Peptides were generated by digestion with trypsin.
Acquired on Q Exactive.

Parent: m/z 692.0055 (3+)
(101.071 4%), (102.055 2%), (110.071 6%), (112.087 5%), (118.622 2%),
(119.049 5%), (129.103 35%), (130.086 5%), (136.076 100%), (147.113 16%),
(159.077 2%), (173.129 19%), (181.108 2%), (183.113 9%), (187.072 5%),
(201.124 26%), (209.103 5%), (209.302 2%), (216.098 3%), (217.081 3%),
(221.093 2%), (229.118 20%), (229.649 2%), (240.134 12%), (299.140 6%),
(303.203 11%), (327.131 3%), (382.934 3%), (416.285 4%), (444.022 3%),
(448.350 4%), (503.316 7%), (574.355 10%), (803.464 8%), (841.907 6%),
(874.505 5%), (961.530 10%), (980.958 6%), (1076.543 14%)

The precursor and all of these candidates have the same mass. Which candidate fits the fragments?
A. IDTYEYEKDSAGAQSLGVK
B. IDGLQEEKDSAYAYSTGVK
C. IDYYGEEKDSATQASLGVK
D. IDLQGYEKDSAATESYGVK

IDYYGEEKDSATQASLGVK, listed as C. Matching the b and y ions to the spectrum gives 6 for A, 4 for B, 12 for C and 4 for D.

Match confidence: 99%
Fragment ions: y1 +K at 147.113; y3 +GV at 303.203; y4 +L at 416.285; y5 +S at 503.316; y6 +A at 574.355; y8 +TQ at 803.464; y9 +A at 874.505; y10 +S at 961.530; y11 +D at 1076.543; y16^2+ at 841.907; y18^2+ +DY at 980.958; b2 +ID at 229.118; y1-18 at 129.103; y1-17 at 130.086; a2 at 201.124; int(SA) at 159.077; int(GE) at 187.072; int(YG) at 221.093; int(YY-28) at 299.140; int(YY) at 327.131; imm Q at 101.071; imm E at 102.055; imm Y at 136.076